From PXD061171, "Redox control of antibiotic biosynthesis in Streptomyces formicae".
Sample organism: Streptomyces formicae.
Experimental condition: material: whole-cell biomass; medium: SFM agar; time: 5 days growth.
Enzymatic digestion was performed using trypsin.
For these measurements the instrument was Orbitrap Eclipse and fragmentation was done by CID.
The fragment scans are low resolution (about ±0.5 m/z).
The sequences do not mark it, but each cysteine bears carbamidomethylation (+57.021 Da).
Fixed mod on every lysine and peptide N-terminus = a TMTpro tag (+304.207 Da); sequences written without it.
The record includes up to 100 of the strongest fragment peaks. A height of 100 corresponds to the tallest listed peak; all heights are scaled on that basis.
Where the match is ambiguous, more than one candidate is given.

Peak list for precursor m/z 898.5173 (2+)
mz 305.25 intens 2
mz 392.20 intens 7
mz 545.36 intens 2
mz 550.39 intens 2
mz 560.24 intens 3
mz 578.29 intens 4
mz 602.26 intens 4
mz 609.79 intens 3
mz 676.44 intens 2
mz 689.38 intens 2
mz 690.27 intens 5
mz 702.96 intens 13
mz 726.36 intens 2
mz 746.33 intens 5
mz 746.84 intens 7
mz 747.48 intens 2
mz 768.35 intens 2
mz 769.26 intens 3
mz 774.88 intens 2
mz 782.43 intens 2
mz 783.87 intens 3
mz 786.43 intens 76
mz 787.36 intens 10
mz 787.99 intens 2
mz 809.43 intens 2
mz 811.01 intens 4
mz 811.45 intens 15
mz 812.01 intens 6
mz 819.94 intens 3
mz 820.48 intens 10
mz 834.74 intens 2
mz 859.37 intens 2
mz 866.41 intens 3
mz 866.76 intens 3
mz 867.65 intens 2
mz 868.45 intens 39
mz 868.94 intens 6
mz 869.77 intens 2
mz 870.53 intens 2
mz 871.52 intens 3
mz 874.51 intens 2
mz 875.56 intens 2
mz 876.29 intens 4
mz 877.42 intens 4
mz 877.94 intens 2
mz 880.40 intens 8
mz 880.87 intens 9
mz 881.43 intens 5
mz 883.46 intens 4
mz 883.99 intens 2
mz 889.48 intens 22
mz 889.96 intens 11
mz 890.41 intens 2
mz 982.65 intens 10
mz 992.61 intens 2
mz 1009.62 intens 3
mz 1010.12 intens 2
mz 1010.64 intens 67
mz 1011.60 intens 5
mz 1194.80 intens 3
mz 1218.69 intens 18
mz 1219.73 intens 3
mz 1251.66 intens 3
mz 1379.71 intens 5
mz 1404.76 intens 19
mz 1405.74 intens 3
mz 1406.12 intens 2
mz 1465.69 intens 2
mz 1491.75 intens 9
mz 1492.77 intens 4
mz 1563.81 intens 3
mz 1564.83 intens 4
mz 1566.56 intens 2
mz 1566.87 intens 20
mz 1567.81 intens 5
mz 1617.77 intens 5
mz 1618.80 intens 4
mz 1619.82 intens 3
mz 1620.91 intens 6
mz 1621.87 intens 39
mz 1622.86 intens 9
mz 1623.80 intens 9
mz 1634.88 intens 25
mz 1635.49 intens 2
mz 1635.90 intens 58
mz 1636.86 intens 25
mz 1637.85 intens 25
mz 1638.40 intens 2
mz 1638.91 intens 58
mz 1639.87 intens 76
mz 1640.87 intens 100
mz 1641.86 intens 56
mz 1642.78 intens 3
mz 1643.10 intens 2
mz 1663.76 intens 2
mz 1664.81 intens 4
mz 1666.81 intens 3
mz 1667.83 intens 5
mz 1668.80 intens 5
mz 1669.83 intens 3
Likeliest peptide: SWKPSGQLER
ID confidence: 0.99
Elemental formula: C68[13C]14H132N18[15N]4O22
Calculated mass: 1795.0238 Da
Precursor error: -2.1 ppm
Share of listed intensity explained: 32%
Bonds covered: 8 of 9
Measured neutral mass: 1795.020 Da
Stretches of unproven order: L8-E9
Annotation: 545.36 [y4], 602.26 [y5], 689.38 [y6], 786.43 [y7], 1218.69 [y8], 1404.76 [y9], 702.96 [y9²⁺], 392.20 [b1], 578.29 [b2], 1010.64 [b3], 1194.80 [b5], 1251.66 [b6], 1379.71 [b7], 1621.87 [b9], 811.45 [b9²⁺], 768.35 [y7-H2O], 560.24 [b2-H2O], 992.61 [b3-H2O], 550.39 [a2], 982.65 [a3], 889.48 [p-H2O²⁺], 787.36 [y7 isotope], 1011.60 [b3 isotope], 1219.73 [y8 isotope], 1405.74 [y9 isotope], 1622.86 [b9 isotope]